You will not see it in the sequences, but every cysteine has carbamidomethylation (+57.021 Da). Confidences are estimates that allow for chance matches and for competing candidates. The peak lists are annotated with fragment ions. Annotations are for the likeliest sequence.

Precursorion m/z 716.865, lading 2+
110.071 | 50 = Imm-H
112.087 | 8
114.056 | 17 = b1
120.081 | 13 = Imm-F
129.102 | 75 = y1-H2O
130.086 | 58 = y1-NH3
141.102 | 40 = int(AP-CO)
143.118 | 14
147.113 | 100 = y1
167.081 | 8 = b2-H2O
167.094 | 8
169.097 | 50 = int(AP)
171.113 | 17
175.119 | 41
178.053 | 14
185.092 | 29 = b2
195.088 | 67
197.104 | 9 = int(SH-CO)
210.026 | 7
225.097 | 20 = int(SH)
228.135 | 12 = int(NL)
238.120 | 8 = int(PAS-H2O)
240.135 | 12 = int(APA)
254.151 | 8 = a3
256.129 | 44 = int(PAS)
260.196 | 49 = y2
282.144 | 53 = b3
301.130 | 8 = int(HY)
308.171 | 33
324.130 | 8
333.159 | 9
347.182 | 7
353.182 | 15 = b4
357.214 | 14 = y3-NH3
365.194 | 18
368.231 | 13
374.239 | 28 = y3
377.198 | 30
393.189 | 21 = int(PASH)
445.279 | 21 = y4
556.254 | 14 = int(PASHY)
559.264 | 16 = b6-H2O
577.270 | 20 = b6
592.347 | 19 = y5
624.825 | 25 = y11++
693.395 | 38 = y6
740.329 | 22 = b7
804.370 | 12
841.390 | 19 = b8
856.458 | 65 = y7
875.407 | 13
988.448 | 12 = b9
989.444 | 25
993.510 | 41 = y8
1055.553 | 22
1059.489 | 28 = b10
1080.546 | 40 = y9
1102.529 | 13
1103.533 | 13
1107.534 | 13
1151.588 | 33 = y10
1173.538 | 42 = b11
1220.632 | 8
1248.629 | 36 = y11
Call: [+42.0106]-AAPASHYTFANLK
Certainty: high
Mods: acetylation on the N-terminus
Calculated monoisotopic mass: 1431.7147 Da
Matched intensity: 75%
Taxon: Leishmania tarentolae

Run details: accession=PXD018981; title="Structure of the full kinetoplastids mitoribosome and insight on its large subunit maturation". The study covers Leishmania tarentolae and Trypanosoma cruzi cruzi. The digestion used trypsin. The instrument used was Q Exactive.